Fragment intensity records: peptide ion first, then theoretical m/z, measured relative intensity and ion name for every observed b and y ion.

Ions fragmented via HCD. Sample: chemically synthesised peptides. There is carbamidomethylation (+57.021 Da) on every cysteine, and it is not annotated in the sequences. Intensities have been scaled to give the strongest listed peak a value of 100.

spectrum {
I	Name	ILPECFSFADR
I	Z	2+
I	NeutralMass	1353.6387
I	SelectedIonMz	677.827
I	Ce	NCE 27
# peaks
175.12/2.3 (y1)
227.18/5.4 (b2)
290.15/0.6 (y2)
324.23/0.1 (b3)
361.18/1.2 (y3)
371.68/0.1 (y6^2+)
451.69/1.0 (y7^2+)
453.27/0.1 (b4)
508.25/1.5 (y4)
516.22/0.3 (y8^2+)
564.74/100.0 (y9^2+)
595.28/4.3 (y5)
613.30/0.1 (b5)
621.28/4.4 (y10^2+)
742.35/4.8 (y6)
760.37/0.1 (b6)
902.38/10.8 (y7)
1031.43/4.5 (y8)
1128.48/19.8 (y9)
}

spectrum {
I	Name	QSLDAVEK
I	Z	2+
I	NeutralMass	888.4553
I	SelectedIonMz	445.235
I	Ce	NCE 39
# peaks
147.11/100.0 (y1)
216.10/7.1 (b2)
276.16/85.3 (y2)
375.22/37.9 (y3)
446.26/50.0 (y4)
561.29/80.1 (y5)
674.37/18.9 (y6)
761.40/6.3 (y7)
}

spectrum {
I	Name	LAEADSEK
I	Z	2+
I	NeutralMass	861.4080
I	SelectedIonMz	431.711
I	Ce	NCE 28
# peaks
147.11/21.0 (y1)
185.13/48.3 (b2)
478.21/7.9 (y4)
549.25/22.7 (y5)
678.29/100.0 (y6)
749.33/94.7 (y7)
}

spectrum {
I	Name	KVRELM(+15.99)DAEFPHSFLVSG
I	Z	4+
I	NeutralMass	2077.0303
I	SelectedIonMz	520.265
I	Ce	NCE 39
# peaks
163.07/100.0 (y2)
228.17/2.7 (b2)
257.16/2.7 (b4^2+)
313.70/2.7 (b5^2+)
387.22/4.4 (b6^2+)
444.73/10.9 (b7^2+)
480.25/11.6 (b8^2+)
490.58/29.6 (b12^3+)
519.59/25.8 (b13^3+)
544.77/26.5 (b9^2+)
606.31/2.4 (b15^3+)
618.31/43.7 (b10^2+)
626.40/4.2 (b5)
666.83/14.9 (b11^2+)
735.36/9.3 (b12^2+)
778.88/10.6 (b13^2+)
843.44/6.7 (y8)
852.41/6.0 (b14^2+)
888.46/4.6 (b7)
1088.54/4.1 (b9)
}

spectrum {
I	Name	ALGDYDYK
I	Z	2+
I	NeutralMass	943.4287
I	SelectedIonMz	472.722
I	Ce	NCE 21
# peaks
147.11/1.0 (y1)
185.13/32.5 (b2)
242.15/1.7 (b3)
310.18/7.3 (y2)
357.18/1.5 (b4)
380.66/0.5 (y6^2+)
437.20/10.8 (y7^2+)
588.27/4.2 (y4)
635.27/1.9 (b6)
703.29/2.9 (y5)
760.31/100.0 (y6)
873.40/3.8 (y7)
}

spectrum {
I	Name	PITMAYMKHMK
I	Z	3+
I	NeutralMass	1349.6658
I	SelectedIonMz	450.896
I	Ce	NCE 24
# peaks
147.11/14.2 (y1)
211.14/17.1 (b2)
278.15/8.7 (y2)
312.19/2.4 (b3)
415.21/9.1 (y3)
419.21/5.7 (y6^2+)
443.23/5.5 (b4)
454.73/6.5 (y7^2+)
514.27/11.4 (b5)
520.25/9.1 (y8^2+)
537.27/9.1 (b9^2+)
543.31/8.0 (y4)
570.77/100.0 (y9^2+)
602.79/4.0 (b10^2+)
627.31/32.6 (y10^2+)
674.35/8.5 (y5)
677.33/5.3 (b6)
837.41/5.2 (y6)
908.45/6.8 (y7)
}

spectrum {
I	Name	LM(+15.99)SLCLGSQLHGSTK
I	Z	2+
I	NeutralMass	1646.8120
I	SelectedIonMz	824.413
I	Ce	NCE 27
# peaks
147.11/8.9 (y1)
261.13/35.6 (b2)
348.16/31.5 (b3)
392.21/35.4 (y4)
529.27/38.3 (y5)
621.27/7.7 (b5)
694.35/57.2 (y13^2+)
767.87/38.4 (y14^2+)
857.45/29.4 (y8)
914.47/100.0 (y9)
1027.55/54.5 (y10)
1119.55/11.6 (b10)
1187.58/58.9 (y11)
1256.61/25.8 (b11)
1387.70/58.9 (y13)
}

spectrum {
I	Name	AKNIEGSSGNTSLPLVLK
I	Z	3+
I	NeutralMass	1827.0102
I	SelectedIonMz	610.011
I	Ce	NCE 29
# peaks
147.11/21.3 (y1)
200.14/25.8 (b2)
260.20/24.0 (y2)
285.20/17.8 (y5^2+)
314.18/6.1 (b3)
359.27/7.0 (y3)
427.27/12.9 (b4)
435.79/3.0 (y8^2+)
479.73/4.1 (b10^2+)
530.26/17.1 (b11^2+)
556.31/19.0 (b5)
569.40/100.0 (y5)
573.77/5.1 (b12^2+)
613.33/5.1 (b6)
682.49/30.5 (y6)
700.36/8.8 (b7)
735.38/4.5 (b15^2+)
769.52/47.6 (y7)
787.39/7.7 (b8)
844.42/10.2 (b9)
870.57/14.9 (y8)
958.46/13.5 (b10)
}

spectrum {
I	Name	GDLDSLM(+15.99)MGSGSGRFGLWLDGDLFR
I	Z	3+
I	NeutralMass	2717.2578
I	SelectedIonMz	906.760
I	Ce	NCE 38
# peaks
173.06/10.8 (b2)
175.12/60.4 (y1)
286.14/21.4 (b3)
322.19/8.3 (y2)
401.17/11.1 (b4)
435.27/90.4 (y3)
488.20/9.7 (b5)
607.32/100.0 (y5)
722.35/13.5 (y6)
835.43/16.3 (y7)
848.43/17.2 (y15^2+)
891.95/17.5 (y16^2+)
920.46/32.4 (y17^2+)
985.98/24.5 (y18^2+)
1021.51/18.2 (y8)
1134.59/9.4 (y9)
1191.62/13.2 (y10)
1338.68/10.6 (y11)
}

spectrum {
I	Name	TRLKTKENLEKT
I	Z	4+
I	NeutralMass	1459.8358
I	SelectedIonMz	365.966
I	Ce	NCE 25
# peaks
120.07/18.3 (y1)
245.65/6.1 (y4^2+)
248.16/9.1 (y2)
250.17/1.9 (b4^2+)
258.16/12.0 (b2)
286.51/0.9 (b7^3+)
300.70/2.0 (b5^2+)
324.53/3.3 (b8^3+)
364.21/1.6 (y9^3+)
364.74/6.5 (b6^2+)
371.24/7.2 (b3)
377.20/19.5 (y3)
401.90/2.2 (y10^3+)
405.23/2.3 (b10^3+)
429.26/19.0 (b7^2+)
431.24/5.6 (y7^2+)
447.93/13.9 (b11^3+)
453.94/100.0 (y11^3+)
481.76/20.8 (y8^2+)
486.29/22.9 (b8^2+)
490.29/8.9 (y4)
499.34/9.7 (b4)
542.83/16.0 (b9^2+)
545.81/2.7 (y9^2+)
600.38/1.6 (b5)
604.33/2.1 (y5)
607.35/35.2 (b10^2+)
733.37/2.7 (y6)
857.52/1.9 (b7)
}

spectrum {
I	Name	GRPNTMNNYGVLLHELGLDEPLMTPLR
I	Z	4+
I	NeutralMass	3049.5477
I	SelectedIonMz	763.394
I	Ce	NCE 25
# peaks
175.12/1.7 (y1)
193.13/1.0 (y3^2+)
214.13/1.4 (b2)
243.66/0.9 (y4^2+)
288.20/0.4 (y2)
309.18/2.1 (y5^2+)
329.16/0.6 (b6^2+)
365.72/0.5 (y6^2+)
385.26/18.4 (y3)
386.18/1.0 (b7^2+)
414.24/100.0 (y7^2+)
425.23/0.8 (b4)
443.20/5.5 (b8^2+)
478.77/2.5 (y8^2+)
486.30/31.7 (y4)
524.74/12.5 (b9^2+)
526.27/1.7 (b5)
536.28/0.5 (y9^2+)
553.25/3.0 (b10^2+)
566.28/0.3 (b15^3+)
602.78/5.7 (b11^2+)
617.34/44.9 (y5)
622.98/1.2 (b17^3+)
649.36/0.4 (y17^3+)
657.31/2.4 (b6)
659.32/3.2 (b12^2+)
660.68/0.8 (b18^3+)
699.02/1.9 (b19^3+)
715.86/1.2 (b13^2+)
730.43/14.7 (y6)
742.03/1.5 (b20^3+)
771.36/2.3 (b7)
774.38/1.0 (b21^3+)
784.39/1.6 (b14^2+)
810.92/0.7 (y14^2+)
827.48/36.0 (y7)
848.91/3.8 (b15^2+)
885.40/3.2 (b8)
889.44/0.9 (b24^3+)
905.46/11.6 (b16^2+)
924.01/2.2 (y16^2+)
933.97/10.7 (b17^2+)
956.52/1.9 (y8)
959.49/0.6 (b26^3+)
973.54/1.0 (y17^2+)
990.51/13.5 (b18^2+)
1002.05/5.9 (y18^2+)
1048.02/15.8 (b19^2+)
1071.55/2.2 (y9)
1083.58/1.1 (y19^2+)
1105.48/1.6 (b10)
1112.54/49.0 (b20^2+)
1197.63/0.7 (y21^2+)
1204.55/1.2 (b11)
1217.61/3.7 (b22^2+)
1283.13/0.5 (b23^2+)
1430.72/0.7 (b13)
}